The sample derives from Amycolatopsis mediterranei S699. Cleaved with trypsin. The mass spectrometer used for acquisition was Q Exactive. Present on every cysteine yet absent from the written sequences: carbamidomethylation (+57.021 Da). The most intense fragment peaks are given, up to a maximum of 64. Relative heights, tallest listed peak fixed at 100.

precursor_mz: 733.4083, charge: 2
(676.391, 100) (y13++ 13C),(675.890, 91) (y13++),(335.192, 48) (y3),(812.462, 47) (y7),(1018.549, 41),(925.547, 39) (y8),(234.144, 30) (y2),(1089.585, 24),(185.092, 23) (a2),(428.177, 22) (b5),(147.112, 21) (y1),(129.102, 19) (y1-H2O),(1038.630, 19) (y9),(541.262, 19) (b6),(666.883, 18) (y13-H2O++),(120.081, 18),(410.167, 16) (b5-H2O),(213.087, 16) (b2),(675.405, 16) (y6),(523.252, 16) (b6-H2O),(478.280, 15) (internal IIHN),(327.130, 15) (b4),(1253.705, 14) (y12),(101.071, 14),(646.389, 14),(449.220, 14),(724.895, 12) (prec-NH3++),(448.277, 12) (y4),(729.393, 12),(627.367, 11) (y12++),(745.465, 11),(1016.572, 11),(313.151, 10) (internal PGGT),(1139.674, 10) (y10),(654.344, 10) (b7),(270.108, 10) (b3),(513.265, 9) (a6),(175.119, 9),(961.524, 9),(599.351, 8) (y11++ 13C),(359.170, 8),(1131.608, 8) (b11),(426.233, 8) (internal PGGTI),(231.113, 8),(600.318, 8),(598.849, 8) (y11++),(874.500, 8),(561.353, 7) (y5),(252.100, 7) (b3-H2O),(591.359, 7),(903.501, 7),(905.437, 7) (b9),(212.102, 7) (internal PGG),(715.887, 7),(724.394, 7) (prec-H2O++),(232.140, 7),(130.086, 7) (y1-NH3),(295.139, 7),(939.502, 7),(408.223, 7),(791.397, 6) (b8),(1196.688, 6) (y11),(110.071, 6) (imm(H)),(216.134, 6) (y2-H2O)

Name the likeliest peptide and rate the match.
1. DPGGTIIHNLITSK - fairly confident, 90%
Probably co-isolated: FTQAGSEVSTLLGR (2+, m/z 733.39): y1 at 175.119, y2 at 232.140, y6 at 646.389, y8 at 874.500, y9 at 961.524, y10 at 1018.549, y11 at 1089.585